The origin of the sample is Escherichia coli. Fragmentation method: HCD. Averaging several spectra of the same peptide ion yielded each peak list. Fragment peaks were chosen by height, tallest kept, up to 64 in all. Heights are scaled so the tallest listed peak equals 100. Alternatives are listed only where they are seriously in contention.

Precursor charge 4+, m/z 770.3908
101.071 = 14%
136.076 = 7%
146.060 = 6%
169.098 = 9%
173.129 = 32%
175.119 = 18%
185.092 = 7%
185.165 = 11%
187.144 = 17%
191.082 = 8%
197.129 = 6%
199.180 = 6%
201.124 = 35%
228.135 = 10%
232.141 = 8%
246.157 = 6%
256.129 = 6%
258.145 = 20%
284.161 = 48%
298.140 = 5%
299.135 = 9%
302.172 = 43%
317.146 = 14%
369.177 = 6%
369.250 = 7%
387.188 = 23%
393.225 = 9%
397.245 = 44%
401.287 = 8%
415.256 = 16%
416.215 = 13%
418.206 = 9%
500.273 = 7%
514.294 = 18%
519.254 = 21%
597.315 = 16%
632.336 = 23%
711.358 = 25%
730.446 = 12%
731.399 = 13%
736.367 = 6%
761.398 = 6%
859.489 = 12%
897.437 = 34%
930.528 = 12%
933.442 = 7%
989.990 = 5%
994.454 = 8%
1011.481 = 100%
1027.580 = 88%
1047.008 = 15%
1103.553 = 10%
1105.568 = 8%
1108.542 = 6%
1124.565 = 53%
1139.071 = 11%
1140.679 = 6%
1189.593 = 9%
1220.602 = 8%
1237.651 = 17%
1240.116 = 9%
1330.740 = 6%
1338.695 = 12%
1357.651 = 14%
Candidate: SGIEIVTTALN[+0.9840]LEEHIHDC[+57.0215]TLVITGEGR (confident)
Calculated mass: 3077.5339 Da; Bond coverage: 15 of 27; Protein: Glycerate 2-kinase (garK, P23524); Residues: 267-294; Organism: Escherichia coli
Matched peaks: 175.119 y1, 232.141 y2, 418.206 y4, 519.254 y5, 632.336 y6, 731.399 y7, 1105.568 y10, 1220.602 y11, 1357.651 y12, 933.442 y16(2+), 989.990 y17(2+), 736.367 y19(3+), 258.145 b3, 387.188 b4, 500.273 b5, 369.177 b4-18